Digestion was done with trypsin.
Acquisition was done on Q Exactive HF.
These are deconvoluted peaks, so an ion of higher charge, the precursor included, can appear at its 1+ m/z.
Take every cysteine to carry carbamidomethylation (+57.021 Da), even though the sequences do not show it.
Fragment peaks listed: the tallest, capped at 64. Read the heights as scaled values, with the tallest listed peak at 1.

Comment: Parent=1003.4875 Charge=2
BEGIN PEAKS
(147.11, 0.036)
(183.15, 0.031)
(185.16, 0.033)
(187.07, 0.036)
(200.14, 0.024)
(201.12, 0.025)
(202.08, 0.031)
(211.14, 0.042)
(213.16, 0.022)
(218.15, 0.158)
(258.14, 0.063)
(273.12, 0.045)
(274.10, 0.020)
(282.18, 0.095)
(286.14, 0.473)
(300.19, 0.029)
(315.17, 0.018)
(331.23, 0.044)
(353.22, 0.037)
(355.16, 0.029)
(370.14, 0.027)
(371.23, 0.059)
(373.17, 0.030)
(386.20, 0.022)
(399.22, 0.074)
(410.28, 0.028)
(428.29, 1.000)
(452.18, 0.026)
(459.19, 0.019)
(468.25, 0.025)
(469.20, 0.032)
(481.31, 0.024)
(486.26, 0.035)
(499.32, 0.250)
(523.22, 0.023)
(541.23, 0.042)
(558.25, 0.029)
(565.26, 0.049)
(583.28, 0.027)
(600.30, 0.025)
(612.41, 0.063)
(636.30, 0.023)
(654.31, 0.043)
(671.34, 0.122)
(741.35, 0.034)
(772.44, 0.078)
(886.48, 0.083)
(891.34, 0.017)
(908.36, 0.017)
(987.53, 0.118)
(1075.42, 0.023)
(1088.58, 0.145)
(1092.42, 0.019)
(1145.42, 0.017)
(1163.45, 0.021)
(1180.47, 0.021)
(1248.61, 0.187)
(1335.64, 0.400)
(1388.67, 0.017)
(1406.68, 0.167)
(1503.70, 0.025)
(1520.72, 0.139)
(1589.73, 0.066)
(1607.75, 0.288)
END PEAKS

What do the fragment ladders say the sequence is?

Precursor at m/z 1003.4875 and 2+, hence neutral mass 2004.960 Da.

y ladder, starting at 19.018 for water plus a proton, read from the C-terminus:
y1 147.11: +128.09 = K
y2 218.15: +71.04 = A
y3 331.23: +113.08 = L/I
y4 428.29: +97.06 = P
y5 499.32: +71.03 = A
y6 612.41: +113.09 = L/I
y7 772.44: +160.03 = C(+57.02)
y8 886.48: +114.04 = N
y9 987.53: +101.05 = T
y10 1088.58: +101.05 = T
y11 1248.61: +160.03 = C(+57.02)
y12 1335.64: +87.03 = S
y13 1406.68: +71.04 = A
y14 1520.72: +114.04 = N
y15 1607.75: +87.03 = S
From the last y ion to the whole peptide (MH+): 398.22 = unidentified residues

b series, N-terminal residue first, counted from a proton (1.007):
b ion 187.07: +186.06 = perhaps W, or A + D, or E + G (order unknown)
b ion 286.14: +99.07 = V
b ion 399.22: +113.08 = L/I
b ion 486.26: +87.04 = S
b ion 600.30: +114.04 = N
b ion 671.34: +71.04 = A

Combined: {186.06}VLSNASCTTNCLAPLAK. These steps give only the mass of each gap. L stands for leucine or isoleucine, which have the same mass.

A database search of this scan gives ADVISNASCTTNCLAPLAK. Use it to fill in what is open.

186.06: AD, 186.064 by calculation
Total: 2004.961 Da calculated, 2004.960 Da from the precursor.

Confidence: 0.99
What each peak is: 428.29: y4, 286.14: b3, 1335.64: y12, 1607.75: y15, 499.32: y5, 1248.61: y11, 1406.68: y13, 218.15: y2, 1088.58: y10, 1520.72: y14, 671.34: b7, 987.53: y9, 282.18: int. LAP, 886.48: y8, 772.44: y7, 399.22: b4, 1589.73: y15-H2O, 612.41: y6, 258.14: a3, 371.23: a4, 273.12: int. SNA, 331.23: y3, 654.31: b7-NH3, 211.14: int. PL, 353.22: int. APLA, 187.07: b2, 147.11: y1, 486.26: b5, 741.35: b8-NH3, 185.16: int. VI-CO, 183.15: int. PL-CO, 202.08: int. SN, 300.19: int. VIS, 410.28: y4-H2O, 583.28: b6-NH3, 201.12: y2-NH3, 468.25: b5-H2O, 1503.70: y14-NH3, 600.30: b6, 200.14: y2-H2O, 213.16: int. VI, 386.20: int. ISNA, 315.17: int. ISN, 1388.67: y13-H2O